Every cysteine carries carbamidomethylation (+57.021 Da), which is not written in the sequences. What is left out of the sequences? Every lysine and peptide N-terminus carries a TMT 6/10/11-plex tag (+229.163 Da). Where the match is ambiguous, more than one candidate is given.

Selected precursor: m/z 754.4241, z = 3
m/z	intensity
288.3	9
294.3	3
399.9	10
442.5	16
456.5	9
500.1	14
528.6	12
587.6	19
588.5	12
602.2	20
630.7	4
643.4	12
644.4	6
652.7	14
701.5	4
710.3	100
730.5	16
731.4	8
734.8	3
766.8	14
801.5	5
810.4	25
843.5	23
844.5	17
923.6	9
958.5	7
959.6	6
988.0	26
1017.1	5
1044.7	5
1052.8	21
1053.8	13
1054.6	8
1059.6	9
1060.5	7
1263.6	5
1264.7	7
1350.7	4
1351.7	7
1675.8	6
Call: KPNISGFTDISPEELR (99%)
Theoretical neutral mass: 2260.2469 Da
Error: +1.6 ppm
Share of listed intensity explained: 67%
Bonds covered: 11 of 15
Protein match: Nucleoporin NUP42 (NUP42, O15504)
Species: Homo sapiens
Observed mass: 2260.250 Da
Fragment annotation: 288.3 is y2+; 294.3 is b1++; 399.9 is b3++; 456.5 is b4++; 500.1 is b5++; 528.6 is b6++; 587.6 is b1+; 602.2 is b7++; 643.4 is y5+; 644.4 is y5+ 13C; 652.7 is b8++; 710.3 is b9++; 730.5 is y6+; 731.4 is y6+ 13C; 766.8 is b10++; 810.4 is b11++; 843.5 is y7+; 958.5 is y8+; 1059.6 is y9+; 1060.5 is y9+ 13C; 1263.6 is y11+; 1350.7 is y12+

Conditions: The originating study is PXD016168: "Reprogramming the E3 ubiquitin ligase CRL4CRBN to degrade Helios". Sample organism: Homo sapiens. The peptides result from digestion with trypsin. These are CID spectra acquired on Orbitrap Fusion Lumos. Fragment m/z values are accurate only to about 0.5.